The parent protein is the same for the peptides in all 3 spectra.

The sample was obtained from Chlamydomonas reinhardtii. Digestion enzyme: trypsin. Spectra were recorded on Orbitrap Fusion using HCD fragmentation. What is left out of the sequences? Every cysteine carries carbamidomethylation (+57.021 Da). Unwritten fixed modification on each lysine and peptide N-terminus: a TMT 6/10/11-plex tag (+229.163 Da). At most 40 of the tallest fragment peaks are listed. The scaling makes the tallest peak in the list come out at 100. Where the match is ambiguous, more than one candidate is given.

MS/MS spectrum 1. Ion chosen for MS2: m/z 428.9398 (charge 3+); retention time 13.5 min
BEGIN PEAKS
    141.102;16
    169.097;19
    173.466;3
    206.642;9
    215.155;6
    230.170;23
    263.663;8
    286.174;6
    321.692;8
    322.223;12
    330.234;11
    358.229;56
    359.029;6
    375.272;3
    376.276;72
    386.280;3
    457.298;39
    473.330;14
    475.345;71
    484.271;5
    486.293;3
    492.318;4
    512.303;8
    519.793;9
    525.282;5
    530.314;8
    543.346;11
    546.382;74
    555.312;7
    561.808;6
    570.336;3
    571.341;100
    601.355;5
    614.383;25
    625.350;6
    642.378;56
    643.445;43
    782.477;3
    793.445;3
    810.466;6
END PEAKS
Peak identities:
  376.276 y1
  475.345 y2
  546.382 y3
  322.223 y4++
  358.229 b1
  457.298 b2
  571.341 b3
  642.378 b4
  810.466 b6
  625.350 b4-NH3
  793.445 b6-NH3
  330.234 a1
  543.346 a3
  614.383 a4
  782.477 a6
  141.102 AP-CO internal
  169.097 AP internal
  230.170 intact tag
Proposed sequence: QVNAPAVK
Match probability: 99%

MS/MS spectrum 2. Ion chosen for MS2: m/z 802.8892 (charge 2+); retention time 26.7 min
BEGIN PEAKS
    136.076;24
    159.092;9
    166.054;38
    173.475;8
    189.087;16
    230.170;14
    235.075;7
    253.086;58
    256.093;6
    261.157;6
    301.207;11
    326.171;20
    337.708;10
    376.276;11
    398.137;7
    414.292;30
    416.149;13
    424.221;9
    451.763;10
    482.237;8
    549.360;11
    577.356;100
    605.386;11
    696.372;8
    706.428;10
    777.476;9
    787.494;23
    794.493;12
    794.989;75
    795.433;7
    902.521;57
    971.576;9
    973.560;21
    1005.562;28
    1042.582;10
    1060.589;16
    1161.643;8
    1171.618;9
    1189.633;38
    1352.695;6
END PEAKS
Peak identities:
  166.054 y1
  253.086 y2
  416.149 y3
  301.207 b1
  414.292 b2
  577.356 b3
  787.494 b5
  902.521 b6
  973.560 b7
  1060.589 b8
  1189.633 b9
  1352.695 b10
  189.087 y2-CH4SO
  235.075 y2-H2O
  398.137 y3-H2O
  1042.582 b8-H2O
  1171.618 b9-H2O
  549.360 a3
  1161.643 a9
  326.171 PLD internal
  136.076 Imm-Y
  230.170 intact tag
Proposed sequence: ALYPLDASEYSM[Oxidation]
Match probability: 99%

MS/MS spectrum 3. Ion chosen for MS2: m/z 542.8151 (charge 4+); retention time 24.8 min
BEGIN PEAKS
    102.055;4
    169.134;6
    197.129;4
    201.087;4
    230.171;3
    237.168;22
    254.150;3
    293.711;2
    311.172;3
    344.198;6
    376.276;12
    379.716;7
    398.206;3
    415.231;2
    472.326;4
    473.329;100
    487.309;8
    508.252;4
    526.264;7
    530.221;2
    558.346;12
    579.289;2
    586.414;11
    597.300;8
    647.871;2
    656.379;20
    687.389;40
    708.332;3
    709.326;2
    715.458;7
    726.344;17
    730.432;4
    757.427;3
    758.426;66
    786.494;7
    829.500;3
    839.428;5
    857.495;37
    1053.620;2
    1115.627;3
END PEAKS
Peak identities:
  376.276 y1
  473.329 y2
  237.168 y2++
  586.414 y3
  293.711 y3++
  715.458 y4
  786.494 y5
  1115.627 y9
  656.379 y11++
  487.309 b3
  558.346 b4
  687.389 b5
  758.426 b6
  857.495 b7
  1053.620 b9
  647.871 y11-NH3++
  730.432 a6
  829.500 a7
  169.134 VP-CO internal
  197.129 VP internal
  201.087 AE internal
  254.150 PVG internal
  311.172 PVGG internal
  398.206 PVGGS internal
  526.264 PVGGSQ internal
  102.055 Imm-E
  230.171 intact tag
Proposed sequence: SGLAEAVPVGGSQAELPK
Match probability: 99%

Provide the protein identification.
Uncharacterized protein (CHLRE_09g396800v5, A0A2K3DD56).

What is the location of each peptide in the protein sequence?
QVNAPAVK (295-302), SGLAEAVPVGGSQAELPK (352-369), ALYPLDASEYSM (405-416).

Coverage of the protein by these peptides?
38 out of 416 residues (9%).